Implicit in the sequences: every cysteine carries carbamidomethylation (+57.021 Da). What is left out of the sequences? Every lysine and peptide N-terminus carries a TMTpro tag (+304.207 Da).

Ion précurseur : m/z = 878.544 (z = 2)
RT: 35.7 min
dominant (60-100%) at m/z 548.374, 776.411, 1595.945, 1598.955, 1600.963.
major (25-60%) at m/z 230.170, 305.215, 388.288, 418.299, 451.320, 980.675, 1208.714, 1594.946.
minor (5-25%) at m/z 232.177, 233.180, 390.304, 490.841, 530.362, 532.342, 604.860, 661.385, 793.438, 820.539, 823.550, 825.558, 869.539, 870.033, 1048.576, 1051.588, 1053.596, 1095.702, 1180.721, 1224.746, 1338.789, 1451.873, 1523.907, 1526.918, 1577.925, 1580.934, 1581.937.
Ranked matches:
1. LNEDKPK, 0.99
Molecular formula: C60[13C]21H137N13[15N]6O22
Calculated monoisotopic mass: 1755.0712 Da
Intensity explained: 52%
Bonds covered: 6 of 6
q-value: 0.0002
Protein's organism: Homo sapiens
Neutral mass: 1755.073 Da
Fragment annotation:
| m/z | ion |
|---|---|
| 305.22 | tag ion |
| 390.30 | a1 |
| 418.30 | b1 |
| 451.32 | y1 |
| 530.36 | y2-H2O |
| 532.34 | b2 |
| 548.37 | y2 |
| 604.86 | b5 2+ |
| 661.39 | b3 |
| 776.41 | b4 |
| 869.54 | parent-H2O 2+ |
| 870.03 | parent-NH3 2+ |
| 980.68 | y3 |
| 1095.70 | y4 |
| 1180.72 | a5 |
| 1208.71 | b5 |
| 1224.75 | y5 |
| 1338.79 | y6 |

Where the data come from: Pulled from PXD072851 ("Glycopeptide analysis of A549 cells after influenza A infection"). Sample conditions: organism: Homo sapiens; influenza A virus; strain: A549; material: cells; fraction: F13. Digestion enzyme: trypsin. MS/MS fragmentation: HCD.